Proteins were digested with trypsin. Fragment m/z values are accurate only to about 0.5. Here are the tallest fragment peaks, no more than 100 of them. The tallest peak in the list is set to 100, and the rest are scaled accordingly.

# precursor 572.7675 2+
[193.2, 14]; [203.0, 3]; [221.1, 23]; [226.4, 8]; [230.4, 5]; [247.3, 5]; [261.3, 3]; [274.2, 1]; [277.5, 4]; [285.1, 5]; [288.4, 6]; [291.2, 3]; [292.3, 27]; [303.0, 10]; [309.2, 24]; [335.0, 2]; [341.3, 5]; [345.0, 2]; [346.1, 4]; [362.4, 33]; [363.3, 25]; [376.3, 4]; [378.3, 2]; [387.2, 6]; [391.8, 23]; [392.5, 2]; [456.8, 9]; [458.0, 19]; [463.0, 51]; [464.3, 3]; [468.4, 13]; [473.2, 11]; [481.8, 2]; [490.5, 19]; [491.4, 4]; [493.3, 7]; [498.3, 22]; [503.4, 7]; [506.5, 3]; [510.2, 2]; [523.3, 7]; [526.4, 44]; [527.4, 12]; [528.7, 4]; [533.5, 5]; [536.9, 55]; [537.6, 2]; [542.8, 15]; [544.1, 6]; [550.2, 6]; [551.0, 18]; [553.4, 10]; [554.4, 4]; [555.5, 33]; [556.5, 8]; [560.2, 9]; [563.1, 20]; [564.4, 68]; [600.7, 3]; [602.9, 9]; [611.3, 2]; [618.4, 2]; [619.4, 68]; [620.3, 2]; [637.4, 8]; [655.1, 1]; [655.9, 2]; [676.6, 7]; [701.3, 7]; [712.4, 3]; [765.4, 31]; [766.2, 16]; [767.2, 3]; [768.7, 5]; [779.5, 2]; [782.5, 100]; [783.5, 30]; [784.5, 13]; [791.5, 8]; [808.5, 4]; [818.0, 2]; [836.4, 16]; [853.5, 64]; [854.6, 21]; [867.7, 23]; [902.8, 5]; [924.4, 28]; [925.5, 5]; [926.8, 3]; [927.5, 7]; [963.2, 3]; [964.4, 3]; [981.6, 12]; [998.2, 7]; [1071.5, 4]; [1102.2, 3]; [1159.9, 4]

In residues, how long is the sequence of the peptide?
A total of 10 residues.

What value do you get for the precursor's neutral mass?
It is 1143.520 Da, since (m/z − 1.00728) × 2 gives that value.

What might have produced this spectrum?
GYAAYEQSQK
Confidence: almost certain, 99%
Close rivals: none in contention

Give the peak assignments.
- y6+, 782.5
- y5+, 619.4
- y7+, 853.5
- y8++, 463.0
- b5+, 526.4
- y3+, 362.4
- b7-H2O+ or y6-NH3+, 765.4
- y6+ 13C, 783.5
- b3+, 292.3
- b4+, 363.3
- b2+, 221.1
- y6++, 391.8
- a5+, 498.3
- y7+ 13C, 854.6
- y4+, 490.5
- y7-NH3+, 836.4
- a2+, 193.2
- b5+ 13C, 527.4
- b6-H2O+, 637.4
- y4+ 13C, 491.4
- y5+ 13C, 620.3
- b3-H2O+, 274.2